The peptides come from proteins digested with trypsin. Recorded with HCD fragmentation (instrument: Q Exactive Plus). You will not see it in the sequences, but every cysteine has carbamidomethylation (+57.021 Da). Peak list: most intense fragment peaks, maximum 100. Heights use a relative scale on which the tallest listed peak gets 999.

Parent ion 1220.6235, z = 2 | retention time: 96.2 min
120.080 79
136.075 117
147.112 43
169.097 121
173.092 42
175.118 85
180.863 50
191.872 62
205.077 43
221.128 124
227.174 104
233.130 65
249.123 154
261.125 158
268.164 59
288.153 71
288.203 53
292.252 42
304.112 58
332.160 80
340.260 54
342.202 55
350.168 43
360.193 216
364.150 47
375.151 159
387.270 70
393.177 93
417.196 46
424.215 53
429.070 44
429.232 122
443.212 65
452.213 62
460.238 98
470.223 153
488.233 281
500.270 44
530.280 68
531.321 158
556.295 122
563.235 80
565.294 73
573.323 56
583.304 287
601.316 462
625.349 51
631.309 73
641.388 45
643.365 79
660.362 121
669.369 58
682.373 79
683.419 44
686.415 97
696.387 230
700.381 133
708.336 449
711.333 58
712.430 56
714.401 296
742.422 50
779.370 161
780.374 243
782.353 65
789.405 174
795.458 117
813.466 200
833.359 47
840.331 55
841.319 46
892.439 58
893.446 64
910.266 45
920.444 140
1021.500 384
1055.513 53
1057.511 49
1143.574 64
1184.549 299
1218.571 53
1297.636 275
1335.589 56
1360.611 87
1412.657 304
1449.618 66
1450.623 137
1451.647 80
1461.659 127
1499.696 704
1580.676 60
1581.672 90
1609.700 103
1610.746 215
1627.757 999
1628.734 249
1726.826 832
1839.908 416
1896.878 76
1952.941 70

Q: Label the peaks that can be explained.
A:
m/z 136.075: immonium Y
m/z 173.092: b2
m/z 175.118: y1
m/z 227.174: LL internal
m/z 288.203: y2
m/z 304.112: TSD internal
m/z 340.260: LLL internal
m/z 342.202: DLL internal
m/z 375.151: b4
m/z 387.270: y3
m/z 417.196: TSDL internal
m/z 429.232: SDLL internal
m/z 460.238: a5
m/z 470.223: b5-H2O
m/z 488.233: b5
m/z 531.321: y5
m/z 573.323: a6
m/z 583.304: b6-H2O
m/z 601.316: b6
m/z 660.362: y6
m/z 696.387: b7-H2O
m/z 714.401: b7
m/z 789.405: y7
m/z 795.458: b8-H2O
m/z 813.466: b8
m/z 920.444: y8
m/z 1021.500: y9
m/z 1143.574: b11
m/z 1184.549: y10
m/z 1297.636: y11
m/z 1412.657: y12
m/z 1499.696: y13
m/z 1610.746: y14-NH3
m/z 1627.757: y14
m/z 1726.826: y15
m/z 1839.908: y16

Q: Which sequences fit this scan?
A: {"ATSDLLLVQSDLYTMEEGSVLR": "99%"}

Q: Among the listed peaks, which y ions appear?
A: y1, y2, y3, y5, y6, y7, y8, y9, y10, y11, y12, y13, y14, y15 and y16.

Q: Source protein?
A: UTP--glucose-1-phosphate uridylyltransferase (AXG93_267s1180, A0A176VMI2), residues 366 to 387.

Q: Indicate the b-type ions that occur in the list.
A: b2, b4, b5, b6, b7, b8 and b11.